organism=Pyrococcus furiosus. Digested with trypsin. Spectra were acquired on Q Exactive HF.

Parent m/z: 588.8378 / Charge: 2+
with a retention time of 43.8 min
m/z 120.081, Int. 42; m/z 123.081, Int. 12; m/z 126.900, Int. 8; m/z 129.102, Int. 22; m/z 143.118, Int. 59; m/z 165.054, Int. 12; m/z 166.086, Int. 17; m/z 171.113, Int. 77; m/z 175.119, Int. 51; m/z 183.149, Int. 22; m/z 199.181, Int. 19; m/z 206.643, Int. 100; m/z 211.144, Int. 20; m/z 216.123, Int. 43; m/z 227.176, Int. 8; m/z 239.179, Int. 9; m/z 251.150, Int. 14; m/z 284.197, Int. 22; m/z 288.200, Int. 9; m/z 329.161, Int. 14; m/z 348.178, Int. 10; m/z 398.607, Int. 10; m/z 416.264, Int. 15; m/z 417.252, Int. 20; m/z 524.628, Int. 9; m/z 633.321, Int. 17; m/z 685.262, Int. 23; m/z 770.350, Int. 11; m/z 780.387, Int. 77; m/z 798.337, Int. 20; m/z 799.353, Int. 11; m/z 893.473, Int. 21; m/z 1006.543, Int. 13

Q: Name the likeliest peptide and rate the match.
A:
#1 AVLLFTDLER, 99%

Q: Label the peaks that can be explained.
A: imm. F = 120.08, a2 = 143.12, b2 = 171.11, y1 = 175.12, int. LL-CO = 199.18, int. LL = 227.18, b3 = 284.20, y5 = 633.32, y6 = 780.39, y7 = 893.47

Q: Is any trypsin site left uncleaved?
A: There are none.

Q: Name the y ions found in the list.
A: y1, y5, y6 and y7.